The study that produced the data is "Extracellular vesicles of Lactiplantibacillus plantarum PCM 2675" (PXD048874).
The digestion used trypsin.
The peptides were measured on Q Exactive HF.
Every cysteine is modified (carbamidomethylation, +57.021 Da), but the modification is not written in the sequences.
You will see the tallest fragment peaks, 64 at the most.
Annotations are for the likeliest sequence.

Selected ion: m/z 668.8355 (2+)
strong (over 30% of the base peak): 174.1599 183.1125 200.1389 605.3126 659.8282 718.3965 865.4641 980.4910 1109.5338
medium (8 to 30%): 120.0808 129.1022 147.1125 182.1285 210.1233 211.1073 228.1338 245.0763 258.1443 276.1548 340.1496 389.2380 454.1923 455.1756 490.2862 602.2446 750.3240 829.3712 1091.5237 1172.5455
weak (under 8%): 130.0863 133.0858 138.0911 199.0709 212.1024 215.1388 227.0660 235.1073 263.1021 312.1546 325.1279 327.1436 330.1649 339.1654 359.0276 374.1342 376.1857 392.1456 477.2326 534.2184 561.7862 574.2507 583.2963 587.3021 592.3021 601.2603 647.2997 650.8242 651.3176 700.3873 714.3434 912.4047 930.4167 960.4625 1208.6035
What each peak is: 147.1125 y1 +K | 276.1548 y2 +E | 389.2380 y3 +L | 490.2862 y4 +T | 605.3126 y5 +D | 718.3965 y6 +L | 865.4641 y7 +F | 980.4910 y8 +D | 1109.5338 y9 +E | 1208.6035 y10 +V | 228.1338 b2 +QV | 129.1022 y1-H2O | 130.0863 y1-NH3 | 258.1443 y2-H2O | 587.3021 y5-H2O | 700.3873 y6-H2O | 1091.5237 y9-H2O | 210.1233 b2-H2O | 211.1073 b2-NH3 | 339.1654 b3-H2O | 340.1496 b3-NH3 | 454.1923 b4-H2O | 455.1756 b4-NH3 | 601.2603 b5-H2O | 602.2446 b5-NH3 | 714.3434 b6-H2O | 829.3712 b7-H2O | 930.4167 b8-H2O | 1172.5455 b10-H2O | 200.1389 a2 | 659.8282 prec-H2O²⁺ | 215.1388 internal TL | 227.0660 internal ED-H2O | 235.1073 internal DF-CO | 245.0763 internal ED | 263.1021 internal DF | 312.1546 internal LDT-H2O | 330.1649 internal LDT | 374.1342 internal EDF-H2O | 376.1857 internal DFL | 392.1456 internal EDF | 477.2326 internal FLDT | 120.0808 imm. F
Possible peptides:
1. QVEDFLDTLEK: 0.99
PTMs: none
Molecular formula: C59H93N13O22
Intensity explained: 79%
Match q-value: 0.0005